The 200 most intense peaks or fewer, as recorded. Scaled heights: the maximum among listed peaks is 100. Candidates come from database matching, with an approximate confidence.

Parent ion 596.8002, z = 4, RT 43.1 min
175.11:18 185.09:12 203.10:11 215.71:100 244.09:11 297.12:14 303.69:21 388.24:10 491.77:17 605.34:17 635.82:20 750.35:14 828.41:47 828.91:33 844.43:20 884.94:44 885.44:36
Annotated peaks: 175.11: a2+ | 185.09: b2-H2O+ | 203.10: b2+ | 388.24: y3+ | 635.82: y11++ | 750.35: y13++ | 828.41: y15++ | 828.91: y15++ 13C | 884.94: y16++ | 885.44: y16++ 13C
Interpretation: TTENAVIGVNDHTLVTESDGRR
Assignment confidence: good, 90%
Modified residues: none | Precursor error: -0.5 ppm | Share of listed intensity explained: 55% | Backbone bonds with an ion: 6 of 21 | Protein: Nucleoside triphosphate/diphosphate phosphatase (SMU_1781, Q8DSK1) | Species: Streptococcus mutans

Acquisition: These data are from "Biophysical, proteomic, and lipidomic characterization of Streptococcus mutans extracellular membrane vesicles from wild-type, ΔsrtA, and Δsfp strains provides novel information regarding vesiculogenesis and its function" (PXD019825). The biological material was derived from Streptococcus mutans serotype C. Bligh and Dyer protein extraction, trypsin/Lys-C digestion, nanoLC on C18 with a 260 min gradient, Q Exactive HF Orbitrap, label-free, data-dependent acquisition. Sample details: material: cytoplasmic membrane; medium: Terleckyj defined medium; genotype: sfp deletion. Protein cleavage by trypsin. Acquired on Q Exactive HF.